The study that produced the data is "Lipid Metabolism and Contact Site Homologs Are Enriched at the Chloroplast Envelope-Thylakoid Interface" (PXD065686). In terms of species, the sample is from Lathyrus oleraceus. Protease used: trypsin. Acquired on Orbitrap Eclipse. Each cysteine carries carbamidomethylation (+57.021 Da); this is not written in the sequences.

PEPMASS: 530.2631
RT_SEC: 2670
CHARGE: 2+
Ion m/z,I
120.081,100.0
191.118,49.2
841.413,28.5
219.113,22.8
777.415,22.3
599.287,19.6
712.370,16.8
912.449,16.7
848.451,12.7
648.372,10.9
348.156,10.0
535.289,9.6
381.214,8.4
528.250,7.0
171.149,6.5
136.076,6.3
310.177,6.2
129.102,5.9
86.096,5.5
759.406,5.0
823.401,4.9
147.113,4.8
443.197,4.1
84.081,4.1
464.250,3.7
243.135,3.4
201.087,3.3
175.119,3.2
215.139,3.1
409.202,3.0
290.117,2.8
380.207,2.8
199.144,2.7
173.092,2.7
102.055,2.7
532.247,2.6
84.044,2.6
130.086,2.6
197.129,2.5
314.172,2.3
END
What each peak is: y1 at 147.113, y2 at 310.177, y3 at 381.214, y4 at 528.250, y5 at 599.287, y6 at 712.370, y7 at 841.413, y8 at 912.449, b2 at 219.113, b3 at 348.156, y1-H2O at 129.102, y1-NH3 at 130.086, y4-CH4SO at 464.250, y5-CH4SO at 535.289, y6-CH4SO at 648.372, y7-CH4SO at 777.415, y7-H2O at 823.401, y8-CH4SO at 848.451, a2 at 191.118, AE-CO internal at 173.092, AE internal at 201.087, EL-CO internal at 215.139, EL internal at 243.135, AM[Oxidation]A internal at 290.117, AEL internal at 314.172, imm(E-H2O) at 84.044, imm(K-NH3) at 84.081, imm(L/I) at 86.096, imm(E) at 102.055, imm(F) at 120.081, imm(Y) at 136.076
Assignment: FAELAM[Oxidation]AYK (firm, 99%)
Molecular formula: C49H74N10O14S | Precursor error: +0.9 ppm | Explained intensity: 93% | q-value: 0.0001 | Organism: Pisum sativum | Precursor neutral mass: 1058.512 Da